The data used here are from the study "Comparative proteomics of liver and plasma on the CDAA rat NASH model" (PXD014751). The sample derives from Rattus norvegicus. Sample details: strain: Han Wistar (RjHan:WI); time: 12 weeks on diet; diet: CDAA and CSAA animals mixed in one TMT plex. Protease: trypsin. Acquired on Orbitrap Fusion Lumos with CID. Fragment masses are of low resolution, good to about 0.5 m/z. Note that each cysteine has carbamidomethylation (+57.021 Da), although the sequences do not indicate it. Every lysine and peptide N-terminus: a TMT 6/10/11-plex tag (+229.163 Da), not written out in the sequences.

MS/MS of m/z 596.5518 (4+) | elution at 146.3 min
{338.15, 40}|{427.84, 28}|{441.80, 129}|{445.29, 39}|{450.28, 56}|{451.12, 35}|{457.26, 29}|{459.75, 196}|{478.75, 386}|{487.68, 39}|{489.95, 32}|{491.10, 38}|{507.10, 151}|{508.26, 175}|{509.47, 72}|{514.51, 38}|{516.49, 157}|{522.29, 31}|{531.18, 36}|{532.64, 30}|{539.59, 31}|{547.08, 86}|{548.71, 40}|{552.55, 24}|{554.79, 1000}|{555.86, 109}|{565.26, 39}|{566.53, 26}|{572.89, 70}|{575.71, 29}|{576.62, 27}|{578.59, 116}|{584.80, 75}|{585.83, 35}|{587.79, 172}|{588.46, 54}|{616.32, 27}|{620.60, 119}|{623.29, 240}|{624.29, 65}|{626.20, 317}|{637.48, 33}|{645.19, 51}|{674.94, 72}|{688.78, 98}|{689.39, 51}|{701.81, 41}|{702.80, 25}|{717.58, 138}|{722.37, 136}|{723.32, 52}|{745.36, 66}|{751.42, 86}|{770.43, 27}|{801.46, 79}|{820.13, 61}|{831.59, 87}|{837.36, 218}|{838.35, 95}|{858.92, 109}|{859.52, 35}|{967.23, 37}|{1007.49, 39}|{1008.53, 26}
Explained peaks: 338.15 y2; 508.26 y4; 623.29 y5; 722.37 y6; 837.36 y7; 1007.49 y9; 572.89 y10(2+); 637.48 y11(2+); 701.81 y12(2+); 751.42 y13(2+); 616.32 b3; 745.36 b4; 441.80 b5(2+); 620.60 b8(2+); 688.78 b9(2+); 459.75 b9(3+); 717.58 b10(2+); 478.75 b10(3+); 516.49 b11(3+); 831.59 b12(2+); 554.79 b12(3+); 587.79 b13(3+); 626.20 b14(3+); 624.29 y5 iso1; 723.32 y6 iso1; 838.35 y7 iso1; 1008.53 y9 iso1
Best match: LCIEHVEEHGLDVDGIYR
Chance of being right: 99%
Formula: C101[13C]4H164N27[15N]O33S; Precursor error: -2.5 ppm; Bonds covered: 13 of 17; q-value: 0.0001; From protein: Rho GTPase-activating protein 12 (Arhgap12, A0A8I6AN18); Taxon: Rattus norvegicus; Observed mass: 2382.178 Da; Order taken from the database: L1-I3, G15-I16, Y17-R18